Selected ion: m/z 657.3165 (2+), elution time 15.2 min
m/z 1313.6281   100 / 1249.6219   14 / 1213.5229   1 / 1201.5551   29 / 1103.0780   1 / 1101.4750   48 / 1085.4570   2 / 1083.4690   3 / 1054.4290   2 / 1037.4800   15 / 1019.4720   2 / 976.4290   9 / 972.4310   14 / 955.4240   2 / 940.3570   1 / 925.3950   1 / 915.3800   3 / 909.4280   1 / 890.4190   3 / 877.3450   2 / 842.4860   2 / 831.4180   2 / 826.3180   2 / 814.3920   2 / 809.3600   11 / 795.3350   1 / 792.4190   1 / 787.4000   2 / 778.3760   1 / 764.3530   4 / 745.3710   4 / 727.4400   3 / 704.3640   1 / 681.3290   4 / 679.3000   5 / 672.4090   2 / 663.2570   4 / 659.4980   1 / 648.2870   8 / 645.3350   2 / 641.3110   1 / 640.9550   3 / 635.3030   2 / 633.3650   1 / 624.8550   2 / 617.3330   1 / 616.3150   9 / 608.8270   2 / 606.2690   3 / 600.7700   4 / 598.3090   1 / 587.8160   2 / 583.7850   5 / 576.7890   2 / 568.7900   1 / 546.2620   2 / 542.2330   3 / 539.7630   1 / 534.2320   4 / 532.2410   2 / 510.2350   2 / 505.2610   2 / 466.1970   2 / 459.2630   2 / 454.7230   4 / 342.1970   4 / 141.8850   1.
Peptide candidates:
* IVEYEKEM(+15.99)EK (fairly confident, 90%)
Elemental formula: C57H92N12O21S
Mass error: -2.8 ppm
Intensity explained: 26%
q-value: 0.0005
Precursor neutral mass: 1312.618 Da
Stretches of unproven order: E5-K10
Peaks accounted for:
* 1101.4750 = y8
* 972.4310 = y7
* 809.3600 = y6
* 342.1970 = b3
* 745.3710 = b6-NH3
* 600.7700 = y9++
* 534.2320 = y4-H2O
* 542.2330 = y8-H2O++
* 1083.4690 = y8-H2O
* 505.2610 = b4
* 955.4240 = y7-NH3

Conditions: Species of origin: Homo sapiens. Recorded for this sample: material: esophageal biopsy. The enzyme used for digestion was trypsin. For these measurements the instrument was timsTOF Pro 2.